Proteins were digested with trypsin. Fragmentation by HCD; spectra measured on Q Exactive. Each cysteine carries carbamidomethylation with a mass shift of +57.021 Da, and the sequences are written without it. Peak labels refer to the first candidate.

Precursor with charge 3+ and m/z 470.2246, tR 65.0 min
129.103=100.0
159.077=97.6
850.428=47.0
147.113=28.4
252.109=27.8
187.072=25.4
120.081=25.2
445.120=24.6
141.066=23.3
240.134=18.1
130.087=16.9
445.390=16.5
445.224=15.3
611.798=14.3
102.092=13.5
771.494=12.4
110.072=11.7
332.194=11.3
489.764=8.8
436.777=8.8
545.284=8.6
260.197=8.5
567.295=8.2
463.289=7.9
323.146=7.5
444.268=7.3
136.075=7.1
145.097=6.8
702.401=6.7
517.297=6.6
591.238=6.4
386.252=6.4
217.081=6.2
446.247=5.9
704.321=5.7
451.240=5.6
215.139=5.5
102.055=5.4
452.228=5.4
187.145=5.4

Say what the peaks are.
102.055 -> imm(E), 120.081 -> imm(F), 129.103 -> y1-H2O, 130.087 -> y1-NH3, 147.113 -> y1, 159.077 -> a2, 187.072 -> b2, 260.197 -> y2, 489.764 -> y7²⁺, 545.284 -> y8-H2O²⁺, 567.295 -> y4, 591.238 -> PWCF internal, 611.798 -> y9²⁺, 704.321 -> PWCFI internal, 850.428 -> y6

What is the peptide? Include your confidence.
DADEKPWCFIK (confidence 99%)